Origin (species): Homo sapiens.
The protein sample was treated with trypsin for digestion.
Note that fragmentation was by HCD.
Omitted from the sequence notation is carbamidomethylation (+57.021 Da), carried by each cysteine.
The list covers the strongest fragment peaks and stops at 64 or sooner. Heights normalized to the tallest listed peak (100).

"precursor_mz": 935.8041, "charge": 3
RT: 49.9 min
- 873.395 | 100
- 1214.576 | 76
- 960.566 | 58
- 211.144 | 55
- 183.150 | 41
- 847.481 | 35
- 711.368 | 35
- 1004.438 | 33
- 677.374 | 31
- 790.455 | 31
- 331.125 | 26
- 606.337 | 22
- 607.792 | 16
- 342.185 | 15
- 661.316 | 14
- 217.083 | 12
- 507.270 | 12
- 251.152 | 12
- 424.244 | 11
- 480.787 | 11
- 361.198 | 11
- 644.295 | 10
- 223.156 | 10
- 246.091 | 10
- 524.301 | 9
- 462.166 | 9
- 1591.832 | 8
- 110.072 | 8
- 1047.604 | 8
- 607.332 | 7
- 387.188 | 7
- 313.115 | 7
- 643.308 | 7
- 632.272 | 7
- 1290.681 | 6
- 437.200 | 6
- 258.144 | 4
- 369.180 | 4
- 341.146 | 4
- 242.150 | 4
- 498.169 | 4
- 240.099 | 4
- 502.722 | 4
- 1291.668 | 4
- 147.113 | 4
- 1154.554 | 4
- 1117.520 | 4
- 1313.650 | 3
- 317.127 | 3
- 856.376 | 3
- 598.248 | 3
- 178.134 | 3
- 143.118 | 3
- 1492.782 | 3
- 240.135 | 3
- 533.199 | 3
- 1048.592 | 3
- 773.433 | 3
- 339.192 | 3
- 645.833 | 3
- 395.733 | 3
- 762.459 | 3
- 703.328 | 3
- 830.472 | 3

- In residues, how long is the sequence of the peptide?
  25 residues in total.

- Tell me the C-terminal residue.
  K = lysine.

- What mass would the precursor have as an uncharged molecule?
  2804.390 Da. Working: subtract the proton mass 1.00728 from the m/z, then multiply by 3.

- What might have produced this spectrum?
  HIQQVALGISENMAVPLMPDQQEEK [firm, 99%]

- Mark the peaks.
  110.072: immonium H
147.113: y1+
183.150: int(PL-CO)
211.144: int(PL)
217.083: int(SE)
223.156: a2+
242.150: int(IQ)
246.091: int(NM)
251.152: b2+
258.144: y2-H2O+
313.115: int(SEN-H2O)
317.127: int(NMA)
331.125: int(SEN)
339.192: b6++
341.146: int(PDQ)
342.185: int(PLM)
361.198: b3-H2O+
387.188: y3-H2O+
395.733: b7++
424.244: b8++
437.200: y7++
462.166: int(SENM)
480.787: b9++
502.722: y8++
507.270: b4+
524.301: b10++
598.248: int(PDQQE)
606.337: b5+
607.792: y10++
643.308: y5-H2O+
644.295: y5-NH3+
661.316: y5+
677.374: b6+
711.368: b13++
762.459: a7+
773.433: b7-NH3+
790.455: b7+
847.481: b8+
856.376: y7-NH3+
873.395: y7+
960.566: b9+
1004.438: y8+
1047.604: b10+
1117.520: y9+
1214.576: y10+
1290.681: b12+
1313.650: y11+
1591.832: b15+

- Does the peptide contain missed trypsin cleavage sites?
  No missed cleavages.